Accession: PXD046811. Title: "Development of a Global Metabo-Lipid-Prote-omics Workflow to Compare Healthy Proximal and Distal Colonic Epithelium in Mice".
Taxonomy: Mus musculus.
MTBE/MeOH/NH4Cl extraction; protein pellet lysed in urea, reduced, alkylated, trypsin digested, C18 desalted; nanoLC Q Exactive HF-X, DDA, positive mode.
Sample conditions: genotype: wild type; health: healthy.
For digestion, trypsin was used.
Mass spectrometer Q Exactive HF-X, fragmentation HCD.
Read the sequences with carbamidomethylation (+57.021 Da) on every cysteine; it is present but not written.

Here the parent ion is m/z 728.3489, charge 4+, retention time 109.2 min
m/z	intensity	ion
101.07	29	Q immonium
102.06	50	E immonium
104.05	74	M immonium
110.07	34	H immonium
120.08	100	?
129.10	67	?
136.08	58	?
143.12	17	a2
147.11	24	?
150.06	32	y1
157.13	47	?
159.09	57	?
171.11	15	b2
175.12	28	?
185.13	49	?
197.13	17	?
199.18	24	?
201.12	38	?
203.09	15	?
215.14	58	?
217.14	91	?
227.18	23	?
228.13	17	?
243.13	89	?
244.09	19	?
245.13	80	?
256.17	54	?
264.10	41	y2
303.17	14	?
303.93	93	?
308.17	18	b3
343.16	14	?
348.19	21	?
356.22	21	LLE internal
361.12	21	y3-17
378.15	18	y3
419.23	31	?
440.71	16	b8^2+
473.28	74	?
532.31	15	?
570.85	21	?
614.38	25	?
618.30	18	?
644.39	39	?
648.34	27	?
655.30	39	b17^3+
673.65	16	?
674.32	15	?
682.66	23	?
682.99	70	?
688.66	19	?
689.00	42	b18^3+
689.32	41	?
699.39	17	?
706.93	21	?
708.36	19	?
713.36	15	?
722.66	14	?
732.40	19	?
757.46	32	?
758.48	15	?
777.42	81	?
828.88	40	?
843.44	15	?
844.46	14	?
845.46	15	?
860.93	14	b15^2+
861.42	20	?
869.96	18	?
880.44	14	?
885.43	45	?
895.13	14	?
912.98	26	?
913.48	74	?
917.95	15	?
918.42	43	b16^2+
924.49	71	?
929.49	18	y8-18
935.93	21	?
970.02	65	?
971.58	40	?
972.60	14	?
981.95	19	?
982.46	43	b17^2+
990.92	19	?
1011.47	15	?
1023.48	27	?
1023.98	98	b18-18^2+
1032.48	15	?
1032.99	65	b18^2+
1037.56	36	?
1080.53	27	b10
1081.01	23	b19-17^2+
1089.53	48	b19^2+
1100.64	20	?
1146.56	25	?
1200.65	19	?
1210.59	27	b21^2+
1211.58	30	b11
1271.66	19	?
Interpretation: VAHAKEEN(deam)LSMHQMLDQTLLELNNM
Conf.: strong
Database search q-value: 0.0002; Residues whose order the peaks leave open: V1-A2, A4-N8, L9-S10, H12-L15, L20-E21